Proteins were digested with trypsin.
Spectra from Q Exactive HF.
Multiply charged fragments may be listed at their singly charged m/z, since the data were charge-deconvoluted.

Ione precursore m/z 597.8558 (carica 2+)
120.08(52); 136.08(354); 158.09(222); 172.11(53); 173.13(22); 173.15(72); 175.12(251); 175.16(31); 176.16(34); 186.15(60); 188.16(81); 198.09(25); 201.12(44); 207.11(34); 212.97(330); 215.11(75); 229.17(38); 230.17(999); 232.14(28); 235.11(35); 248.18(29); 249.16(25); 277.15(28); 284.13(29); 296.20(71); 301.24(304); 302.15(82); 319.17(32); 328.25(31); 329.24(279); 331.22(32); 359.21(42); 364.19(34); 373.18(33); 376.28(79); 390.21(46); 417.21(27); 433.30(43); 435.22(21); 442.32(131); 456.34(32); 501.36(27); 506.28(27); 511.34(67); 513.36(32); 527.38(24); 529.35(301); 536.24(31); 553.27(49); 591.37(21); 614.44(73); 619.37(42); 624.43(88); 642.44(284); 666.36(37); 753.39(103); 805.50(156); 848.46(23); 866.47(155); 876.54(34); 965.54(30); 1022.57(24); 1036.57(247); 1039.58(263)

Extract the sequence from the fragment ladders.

Since the precursor at m/z 597.8558 has charge 2+, its neutral mass is 1193.697 Da.

y series, reading in from the C-terminus, initial value water plus a proton (19.018):
y1 175.12: +156.10 = R
y2 232.14: +57.02 = G
y3 319.17: +87.03 = S
y4 390.21: +71.04 = A
y5 553.27: +163.06 = Y
y6 666.36: +113.09 = L/I
y7 753.39: +87.03 = S
y8 866.47: +113.08 = L/I
Mass difference, last y ion to MH+: 328.23 = V with the terminal +229.16

b ladder, read from the N-terminal end, beginning with a proton (1.007):
b1 329.24: +328.23 = V with the terminal +229.16
b2 442.32: +113.08 = L/I
b3 529.35: +87.03 = S
b4 642.44: +113.09 = L/I
b5 805.50: +163.06 = Y
b6 876.54: +71.04 = A
From: last b ion; to: whole peptide (MH+ - H2O); difference: 300.15 = a gap of unknown composition

The matched sequence, (+229.16)-VLSLYASGR, has a theoretical mass of 1193.697 Da. The ladders do not distinguish L from I.

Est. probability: 99%
Peak annotations:
* 175.12 = y1
* 232.14 = y2
* 319.17 = y3
* 390.21 = y4
* 553.27 = y5
* 666.36 = y6
* 753.39 = y7
* 866.47 = y8
* 329.24 = b1
* 442.32 = b2
* 529.35 = b3
* 642.44 = b4
* 805.50 = b5
* 876.54 = b6
* 158.09 = y1-NH3
* 215.11 = y2-NH3
* 302.15 = y3-NH3
* 373.18 = y4-NH3
* 536.24 = y5-NH3
* 848.46 = y8-H2O
* 511.34 = b3-H2O
* 624.43 = b4-H2O
* 301.24 = a1
* 501.36 = a3
* 614.44 = a4
* 173.13 = int(LS-CO)
* 201.12 = int(LS)
* 207.11 = int(YA-CO)
* 235.11 = int(YA)
* 249.16 = int(LY-CO)
* 277.15 = int(LY)
* 364.19 = int(SLY)
* 435.22 = int(SLYA)
* 136.08 = immonium Y
* 230.17 = cleaved tag